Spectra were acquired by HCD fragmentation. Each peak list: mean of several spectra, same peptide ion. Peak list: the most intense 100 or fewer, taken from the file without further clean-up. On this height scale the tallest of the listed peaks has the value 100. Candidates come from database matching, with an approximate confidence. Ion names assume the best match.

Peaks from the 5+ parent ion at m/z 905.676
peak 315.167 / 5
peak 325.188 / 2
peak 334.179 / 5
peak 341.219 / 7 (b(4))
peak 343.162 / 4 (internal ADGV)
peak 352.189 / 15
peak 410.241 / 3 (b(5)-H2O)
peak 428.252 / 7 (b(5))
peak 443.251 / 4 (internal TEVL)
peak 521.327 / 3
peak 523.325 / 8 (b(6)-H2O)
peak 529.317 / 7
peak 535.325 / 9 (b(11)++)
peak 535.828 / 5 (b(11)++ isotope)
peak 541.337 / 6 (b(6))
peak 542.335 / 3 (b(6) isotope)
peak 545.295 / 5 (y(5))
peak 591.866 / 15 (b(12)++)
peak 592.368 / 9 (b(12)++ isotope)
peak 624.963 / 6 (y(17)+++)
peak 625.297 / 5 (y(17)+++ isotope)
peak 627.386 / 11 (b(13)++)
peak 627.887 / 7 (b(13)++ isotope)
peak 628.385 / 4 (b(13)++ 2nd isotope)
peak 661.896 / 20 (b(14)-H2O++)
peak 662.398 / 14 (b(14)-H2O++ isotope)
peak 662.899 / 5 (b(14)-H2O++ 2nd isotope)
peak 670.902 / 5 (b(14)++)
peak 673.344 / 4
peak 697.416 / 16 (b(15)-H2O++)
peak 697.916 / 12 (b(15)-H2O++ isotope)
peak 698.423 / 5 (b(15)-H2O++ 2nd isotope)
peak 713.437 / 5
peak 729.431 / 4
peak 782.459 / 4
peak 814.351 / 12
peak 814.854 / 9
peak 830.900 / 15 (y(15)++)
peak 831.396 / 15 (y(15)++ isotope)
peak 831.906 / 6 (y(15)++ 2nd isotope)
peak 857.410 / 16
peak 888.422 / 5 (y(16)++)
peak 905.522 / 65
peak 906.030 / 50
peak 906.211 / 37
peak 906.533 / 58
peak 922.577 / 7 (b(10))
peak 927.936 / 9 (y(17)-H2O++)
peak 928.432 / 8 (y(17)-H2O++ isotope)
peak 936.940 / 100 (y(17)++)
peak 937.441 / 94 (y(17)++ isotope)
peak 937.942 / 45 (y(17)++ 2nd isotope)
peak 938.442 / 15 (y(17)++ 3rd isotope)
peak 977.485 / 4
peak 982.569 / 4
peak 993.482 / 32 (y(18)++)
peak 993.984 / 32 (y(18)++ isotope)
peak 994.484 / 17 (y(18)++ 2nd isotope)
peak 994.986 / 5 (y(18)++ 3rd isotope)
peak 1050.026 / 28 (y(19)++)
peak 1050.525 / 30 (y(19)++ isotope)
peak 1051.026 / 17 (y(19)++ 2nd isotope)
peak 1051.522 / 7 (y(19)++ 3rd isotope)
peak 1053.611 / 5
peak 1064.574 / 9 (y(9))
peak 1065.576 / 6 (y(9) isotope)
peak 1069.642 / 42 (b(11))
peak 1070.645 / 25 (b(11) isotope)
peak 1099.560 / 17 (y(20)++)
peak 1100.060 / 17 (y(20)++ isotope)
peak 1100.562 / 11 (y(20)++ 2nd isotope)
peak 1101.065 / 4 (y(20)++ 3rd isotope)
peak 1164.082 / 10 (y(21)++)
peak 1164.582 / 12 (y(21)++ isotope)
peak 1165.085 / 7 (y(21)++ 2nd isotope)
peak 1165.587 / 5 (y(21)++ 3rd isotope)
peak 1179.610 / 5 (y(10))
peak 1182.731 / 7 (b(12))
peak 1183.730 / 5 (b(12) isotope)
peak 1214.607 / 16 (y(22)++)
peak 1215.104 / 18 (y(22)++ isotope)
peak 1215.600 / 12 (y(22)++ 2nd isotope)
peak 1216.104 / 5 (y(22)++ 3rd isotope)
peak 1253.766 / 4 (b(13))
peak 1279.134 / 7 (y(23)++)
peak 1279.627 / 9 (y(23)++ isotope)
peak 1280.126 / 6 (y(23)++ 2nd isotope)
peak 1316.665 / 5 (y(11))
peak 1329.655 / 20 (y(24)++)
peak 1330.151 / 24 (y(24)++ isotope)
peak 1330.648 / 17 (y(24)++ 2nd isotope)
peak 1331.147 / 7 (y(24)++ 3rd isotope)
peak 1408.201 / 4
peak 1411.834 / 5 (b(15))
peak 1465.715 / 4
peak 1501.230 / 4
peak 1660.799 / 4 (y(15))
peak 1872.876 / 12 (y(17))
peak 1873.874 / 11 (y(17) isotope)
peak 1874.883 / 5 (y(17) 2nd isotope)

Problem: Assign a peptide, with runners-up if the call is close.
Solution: AVVASLKPVGFIASAIADGVTETEVLLPDGASEHDYSLRPSDVK (prob. 0.99)

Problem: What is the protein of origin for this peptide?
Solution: High-affinity zinc uptake system protein ZnuA (znuA, P39172), residues 27 to 70.

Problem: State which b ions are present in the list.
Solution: b4, b5, b6, b10, b11, b12, b13, b14 and b15.

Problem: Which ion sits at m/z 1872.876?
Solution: Peak at m/z 1872.876, assigned y(17): the last 17 residues (PDGASEHDYSLRPSDVK), charge 1+.

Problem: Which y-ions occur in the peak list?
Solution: y5, y9, y10, y11, y15, y16, y17, y18, y19, y20, y21, y22, y23 and y24.